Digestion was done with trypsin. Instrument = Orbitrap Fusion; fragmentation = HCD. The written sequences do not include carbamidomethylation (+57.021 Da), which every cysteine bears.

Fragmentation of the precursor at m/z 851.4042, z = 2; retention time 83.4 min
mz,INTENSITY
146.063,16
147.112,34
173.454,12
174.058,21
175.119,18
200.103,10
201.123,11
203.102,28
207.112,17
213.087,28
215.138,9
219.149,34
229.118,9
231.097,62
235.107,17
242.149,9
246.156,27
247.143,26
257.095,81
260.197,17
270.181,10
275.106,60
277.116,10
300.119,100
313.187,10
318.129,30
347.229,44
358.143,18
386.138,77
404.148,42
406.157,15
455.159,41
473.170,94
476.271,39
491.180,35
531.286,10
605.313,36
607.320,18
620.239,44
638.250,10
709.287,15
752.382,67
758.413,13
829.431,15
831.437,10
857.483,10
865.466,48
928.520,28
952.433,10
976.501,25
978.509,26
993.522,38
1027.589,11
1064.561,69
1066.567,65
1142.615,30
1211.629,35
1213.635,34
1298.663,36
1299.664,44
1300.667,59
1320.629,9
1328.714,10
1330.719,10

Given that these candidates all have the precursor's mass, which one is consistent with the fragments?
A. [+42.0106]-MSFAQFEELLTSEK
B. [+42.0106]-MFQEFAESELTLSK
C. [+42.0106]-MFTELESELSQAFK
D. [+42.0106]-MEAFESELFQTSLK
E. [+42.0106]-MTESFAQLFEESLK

It is E, [+42.0106]-MTESFAQLFEESLK. Matched ions (b and y): 2 for A, 3 for B, 2 for C, 4 for D and 17 for E.

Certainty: 99%
Annotation: y1+ = 147.112, y2+ = 260.197, y3+ = 347.229, y4+ = 476.271, y5+ = 605.313, y6+ = 752.382, y7+ = 865.466, y8+ = 993.522, y9+ = 1064.561, y10+ = 1211.629, y11+ = 1298.663, b1+ = 174.058, b2+ = 275.106, b3+ = 404.148, b4+ = 491.180, b5+ = 638.250, b6+ = 709.287, y8-NH3+ = 976.501, b2-H2O+ = 257.095, b3-H2O+ = 386.138, b4-H2O+ = 473.170, b5-H2O+ = 620.239, a1+ = 146.063, internal-AQ = 200.103, internal-SL = 201.123, internal-TE-CO = 203.102, internal-SF-CO = 207.112, internal-TE-H2O = 213.087, internal-TE = 231.097, internal-SF = 235.107, internal-QL = 242.149, internal-FE = 277.116, internal-TES-H2O = 300.119, internal-AQL = 313.187, internal-TES = 318.129, internal-FEE = 406.157, y11+ isotope = 1299.664, y11+ 2nd isotope = 1300.667